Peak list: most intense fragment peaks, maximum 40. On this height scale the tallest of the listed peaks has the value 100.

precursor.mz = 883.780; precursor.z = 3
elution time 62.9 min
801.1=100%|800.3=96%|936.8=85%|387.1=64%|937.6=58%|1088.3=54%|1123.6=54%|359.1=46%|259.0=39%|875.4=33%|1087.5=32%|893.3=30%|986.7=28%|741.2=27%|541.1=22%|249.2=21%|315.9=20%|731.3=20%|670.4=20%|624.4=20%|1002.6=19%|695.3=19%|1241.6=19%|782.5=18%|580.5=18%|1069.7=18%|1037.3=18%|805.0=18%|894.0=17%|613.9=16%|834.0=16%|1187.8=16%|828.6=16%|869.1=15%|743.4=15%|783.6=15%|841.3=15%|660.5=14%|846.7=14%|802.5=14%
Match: EFGAATTVSWPVGQGGKGN(deam)EGVTATVK (55%); or EFGAATTVSWPVGQ(deam)GGKGNEGVTATVK (15%); or another sequence or form (30%)
The fragments leave the site open.
Labelled peaks for the leading candidate: y17(2+) at 800.3 | y18(2+) at 893.3 | y19(2+) at 936.8 | y20(2+) at 986.7 | y21(2+) at 1037.3 | y22(2+) at 1087.5 | y23(2+) at 1123.6 | b2-H2O at 259.0 | b4-H2O at 387.1 | b17-H2O(2+) at 828.6 | a2 at 249.2

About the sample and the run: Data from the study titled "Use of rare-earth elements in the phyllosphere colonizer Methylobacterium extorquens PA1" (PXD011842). The biological material was derived from Methylorubrum extorquens PA1. Conditions of this sample: strain: PA1; material: bacterial cells; setting: in planta (Arabidopsis thaliana phyllosphere). The protease used was trypsin. Instrument: Orbitrap Fusion (fragmentation by HCD). Fragments were measured at unit resolution, so match them within 0.5 m/z.